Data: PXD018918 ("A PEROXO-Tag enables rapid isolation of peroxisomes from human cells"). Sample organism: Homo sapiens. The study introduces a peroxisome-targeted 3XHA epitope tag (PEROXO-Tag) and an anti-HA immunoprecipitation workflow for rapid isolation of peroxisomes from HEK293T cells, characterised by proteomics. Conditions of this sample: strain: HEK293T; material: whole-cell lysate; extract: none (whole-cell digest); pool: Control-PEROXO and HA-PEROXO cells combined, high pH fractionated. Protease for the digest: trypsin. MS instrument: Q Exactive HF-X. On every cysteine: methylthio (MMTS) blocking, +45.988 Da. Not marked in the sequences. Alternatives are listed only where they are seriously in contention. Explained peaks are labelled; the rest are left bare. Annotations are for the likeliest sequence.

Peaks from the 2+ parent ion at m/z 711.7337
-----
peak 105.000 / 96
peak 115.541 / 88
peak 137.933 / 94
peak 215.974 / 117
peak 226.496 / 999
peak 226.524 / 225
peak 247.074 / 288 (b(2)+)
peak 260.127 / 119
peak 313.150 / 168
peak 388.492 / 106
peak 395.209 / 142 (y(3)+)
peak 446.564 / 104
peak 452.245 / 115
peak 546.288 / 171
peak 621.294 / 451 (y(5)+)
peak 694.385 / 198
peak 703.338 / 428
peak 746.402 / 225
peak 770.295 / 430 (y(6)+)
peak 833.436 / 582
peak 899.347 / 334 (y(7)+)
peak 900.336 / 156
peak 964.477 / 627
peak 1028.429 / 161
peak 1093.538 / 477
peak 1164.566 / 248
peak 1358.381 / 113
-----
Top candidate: MDCQECPEGYR (confident)
Molecular formula: C54H83N15O20S5
Cleavages seen: 5 of 10
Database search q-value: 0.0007
Protein: Filamin-A (FLNA, P21333)
Protein positions: 2474-2484
Protein's organism: Homo sapiens
Measured neutral mass: 1421.453 Da
Residues whose order the peaks leave open: M1-D2, C3-Q4, P7-E8, G9-R11